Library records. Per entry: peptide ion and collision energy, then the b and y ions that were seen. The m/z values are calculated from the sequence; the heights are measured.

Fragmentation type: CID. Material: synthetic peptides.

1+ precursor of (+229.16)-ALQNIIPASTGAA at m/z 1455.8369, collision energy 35
m/z 414.291 (1) (b2)
m/z 542.350 (6) (b3)
m/z 574.283 (4) (y7)
m/z 656.393 (31) (b4)
m/z 687.367 (1) (y8)
m/z 769.477 (54) (b5)
m/z 882.561 (100) (b6)
m/z 979.614 (2) (b7)
m/z 1050.651 (11) (b8)
m/z 1137.683 (7) (b9)
m/z 1238.731 (6) (b10)
m/z 1295.752 (4) (b11)
m/z 1366.789 (29) (b12)

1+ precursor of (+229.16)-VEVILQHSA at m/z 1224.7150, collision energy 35
m/z 458.281 (14) (b2)
m/z 555.289 (1) (y5)
m/z 557.350 (27) (b3)
m/z 668.373 (3) (y6)
m/z 670.434 (44) (b4)
m/z 767.441 (2) (y7)
m/z 783.518 (50) (b5)
m/z 896.484 (6) (y8)
m/z 911.576 (100) (b6)
m/z 1048.635 (53) (b7)
m/z 1135.667 (73) (b8)

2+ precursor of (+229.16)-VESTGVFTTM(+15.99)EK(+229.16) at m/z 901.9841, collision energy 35
m/z 329.239 (29) (b1)
m/z 376.276 (36) (y1)
m/z 458.281 (43) (b2)
m/z 501.262 (7) (y6++)
m/z 505.318 (21) (y2)
m/z 545.313 (21) (b3)
m/z 629.831 (21) (y9++)
m/z 646.361 (43) (b4)
m/z 652.354 (14) (y3)
m/z 673.347 (7) (y10++)
m/z 703.382 (43) (b5)
m/z 753.401 (29) (y4)
m/z 802.451 (100) (b6)
m/z 854.449 (50) (y5)
m/z 949.519 (29) (b7)
m/z 1001.518 (36) (y6)
m/z 1050.567 (14) (b8)
m/z 1100.586 (7) (y7)
m/z 1151.615 (14) (b9)
m/z 1157.607 (21) (y8)
m/z 1258.655 (14) (y9)
m/z 1345.687 (21) (y10)
m/z 1427.693 (14) (b11)
m/z 1474.730 (21) (y11)

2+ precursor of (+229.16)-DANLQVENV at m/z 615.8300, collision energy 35
m/z 232.129 (22) (y2)
m/z 345.197 (9) (b1)
m/z 361.172 (24) (y3)
m/z 416.234 (7) (b2)
m/z 460.240 (28) (y4)
m/z 530.277 (13) (b3)
m/z 588.299 (100) (y5)
m/z 643.361 (22) (b4)
m/z 701.383 (4) (y6)
m/z 771.420 (63) (b5)
m/z 815.426 (4) (y7)
m/z 870.488 (72) (b6)
m/z 886.463 (2) (y8)
m/z 999.531 (57) (b7)

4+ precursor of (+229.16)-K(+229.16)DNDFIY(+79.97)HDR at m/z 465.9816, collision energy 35
m/z 175.119 (11) (y1)
m/z 214.106 (6) (y3++)
m/z 290.146 (9) (y2)
m/z 294.218 (3) (b1++)
m/z 335.621 (16) (y4++)
m/z 351.731 (39) (b2++)
m/z 392.163 (20) (y5++)
m/z 408.753 (19) (b3++)
m/z 425.499 (2) (y9+++)
m/z 427.205 (25) (y3)
m/z 523.211 (2) (y7++)
m/z 524.594 (9) (b8+++)
m/z 539.800 (100) (b5++)
m/z 562.936 (29) (b9+++)
m/z 580.232 (5) (y8++)
m/z 587.428 (2) (b1)
m/z 596.342 (55) (b6++)
m/z 670.234 (64) (y4)
m/z 702.455 (2) (b2)
m/z 717.857 (11) (b7++)
m/z 783.319 (10) (y5)

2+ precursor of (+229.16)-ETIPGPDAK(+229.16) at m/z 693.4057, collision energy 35
m/z 359.213 (7) (b1)
m/z 376.276 (4) (y1)
m/z 407.237 (2) (y6++)
m/z 447.313 (41) (y2)
m/z 460.260 (26) (b2)
m/z 562.340 (1) (y3)
m/z 573.345 (55) (b3)
m/z 659.393 (6) (y4)
m/z 670.397 (5) (b4)
m/z 716.414 (6) (y5)
m/z 727.419 (3) (b5)
m/z 813.467 (100) (y6)
m/z 926.551 (4) (y7)
m/z 939.498 (25) (b7)
m/z 1010.536 (2) (b8)
m/z 1027.599 (7) (y8)

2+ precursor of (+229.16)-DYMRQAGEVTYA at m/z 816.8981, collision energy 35
m/z 253.118 (1) (y2)
m/z 345.197 (26) (b1)
m/z 508.260 (5) (b2)
m/z 526.263 (6) (b7++)
m/z 582.277 (4) (y5)
m/z 590.785 (44) (b8++)
m/z 639.298 (5) (y6)
m/z 640.319 (32) (b9++)
m/z 644.803 (13) (y11++)
m/z 690.843 (55) (b10++)
m/z 710.336 (11) (y7)
m/z 772.374 (100) (b11++)
m/z 795.402 (40) (b4)
m/z 838.394 (1) (y8)
m/z 923.461 (3) (b5)
m/z 994.498 (6) (y9)
m/z 1051.519 (3) (b7)
m/z 1125.536 (4) (y10)
m/z 1180.562 (5) (b8)
m/z 1279.630 (5) (b9)
m/z 1288.599 (18) (y11)
m/z 1380.678 (2) (b10)

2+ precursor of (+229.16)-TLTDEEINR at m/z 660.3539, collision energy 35
m/z 289.162 (4) (y2)
m/z 330.669 (5) (y5++)
m/z 331.218 (30) (b1)
m/z 388.183 (2) (y6++)
m/z 402.246 (63) (y3)
m/z 444.302 (32) (b2)
m/z 531.289 (67) (y4)
m/z 545.350 (34) (b3)
m/z 775.358 (16) (y6)
m/z 789.419 (56) (b5)
m/z 876.406 (35) (y7)
m/z 918.462 (100) (b6)
m/z 989.490 (35) (y8)
m/z 1031.546 (34) (b7)
m/z 1145.589 (34) (b8)

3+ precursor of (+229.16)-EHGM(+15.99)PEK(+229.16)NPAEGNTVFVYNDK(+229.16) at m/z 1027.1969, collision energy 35
m/z 359.213 (33) (b1)
m/z 376.276 (100) (y1)
m/z 496.272 (17) (b2)
m/z 553.293 (17) (b3)
m/z 605.346 (33) (y3)
m/z 699.366 (33) (b8++)
m/z 700.329 (50) (b4)
m/z 768.409 (83) (y4)
m/z 783.411 (17) (b10++)
m/z 841.933 (17) (y13++)
m/z 847.932 (67) (b11++)
m/z 867.477 (50) (y5)
m/z 876.443 (17) (b12++)
m/z 926.424 (33) (b6)
m/z 933.464 (17) (b13++)
m/z 983.988 (50) (b14++)
m/z 1014.546 (83) (y6)
m/z 1077.583 (50) (y15++)
m/z 1113.614 (33) (y7)
m/z 1156.591 (17) (b17++)
m/z 1190.631 (33) (y17++)
m/z 1214.662 (33) (y8)
m/z 1238.123 (17) (b18++)
m/z 1292.660 (17) (y19++)
m/z 1328.705 (17) (y9)
m/z 1352.657 (100) (b20++)
m/z 1385.726 (67) (y10)
m/z 1397.725 (17) (b8)
m/z 1682.859 (17) (y13)

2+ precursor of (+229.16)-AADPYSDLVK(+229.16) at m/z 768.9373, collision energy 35
m/z 301.207 (7) (b1)
m/z 372.244 (7) (b2)
m/z 376.276 (12) (y1)
m/z 475.344 (4) (y2)
m/z 477.279 (1) (y6++)
m/z 487.271 (100) (b3)
m/z 588.428 (25) (y3)
m/z 703.455 (3) (y4)
m/z 747.387 (11) (b5)
m/z 790.487 (3) (y5)
m/z 834.419 (2) (b6)
m/z 949.446 (18) (b7)
m/z 953.551 (1) (y6)
m/z 1050.603 (92) (y7)
m/z 1062.531 (4) (b8)
m/z 1161.599 (6) (b9)
m/z 1165.630 (4) (y8)
m/z 1236.667 (3) (y9)

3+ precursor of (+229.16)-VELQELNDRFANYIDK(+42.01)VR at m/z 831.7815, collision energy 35
m/z 274.187 (2) (y2)
m/z 329.239 (7) (b1)
m/z 418.237 (1) (y6++)
m/z 444.293 (45) (y3)
m/z 458.281 (19) (b2)
m/z 559.320 (10) (y4)
m/z 571.365 (10) (b3)
m/z 662.362 (76) (y10++)
m/z 663.864 (32) (b9++)
m/z 672.404 (10) (y5)
m/z 699.424 (14) (b4)
m/z 737.399 (4) (b10++)
m/z 772.917 (5) (b11++)
m/z 776.897 (3) (y12++)
m/z 897.960 (8) (y14++)
m/z 911.470 (14) (b13++)
m/z 941.551 (8) (b6)
m/z 949.510 (12) (y7)
m/z 961.990 (2) (y15++)
m/z 968.012 (13) (b14++)
m/z 1018.532 (13) (y16++)
m/z 1020.547 (7) (y8)
m/z 1025.526 (100) (b15++)
m/z 1055.593 (3) (b7)
m/z 1083.053 (20) (y17++)
m/z 1110.578 (21) (b16++)
m/z 1160.113 (13) (b17++)
m/z 1167.616 (10) (y9)
m/z 1170.620 (34) (b8)
m/z 1323.717 (2) (y10)
m/z 1658.870 (2) (b12)
m/z 1935.017 (2) (b14)

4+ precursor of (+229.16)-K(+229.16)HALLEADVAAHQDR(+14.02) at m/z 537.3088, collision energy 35
m/z 189.135 (5) (y1)
m/z 285.143 (11) (y4++)
m/z 294.218 (2) (b1++)
m/z 303.541 (2) (b4+++)
m/z 304.162 (2) (y2)
m/z 309.154 (2) (y8+++)
m/z 320.662 (7) (y5++)
m/z 356.180 (8) (y6++)
m/z 362.747 (3) (b2++)
m/z 384.250 (4) (b6+++)
m/z 398.266 (6) (b3++)
m/z 405.714 (28) (y7++)
m/z 407.929 (2) (b7+++)
m/z 432.220 (12) (y3)
m/z 446.271 (23) (b8+++)
m/z 451.237 (1) (y12+++)
m/z 454.808 (6) (b4++)
m/z 463.228 (2) (y8++)
m/z 474.916 (2) (y13+++)
m/z 479.294 (6) (b9+++)
m/z 498.746 (7) (y9++)
m/z 502.973 (7) (b10+++)
m/z 511.350 (13) (b5++)
m/z 520.602 (8) (y14+++)
m/z 526.652 (8) (b11+++)
m/z 563.268 (4) (y10++)
m/z 569.279 (18) (y4)
m/z 572.338 (4) (b12+++)
m/z 575.871 (7) (b6++)
m/z 587.428 (2) (b1)
m/z 611.390 (3) (b7++)
m/z 615.025 (6) (b13+++)
m/z 619.810 (2) (y11++)
m/z 640.316 (19) (y5)
m/z 653.367 (11) (b14+++)
m/z 668.903 (100) (b8++)
m/z 676.352 (2) (y12++)
m/z 711.353 (12) (y6)
m/z 718.437 (24) (b9++)
m/z 753.956 (14) (b10++)
m/z 780.400 (3) (y14++)
m/z 789.474 (13) (b11++)
m/z 810.422 (1) (y7)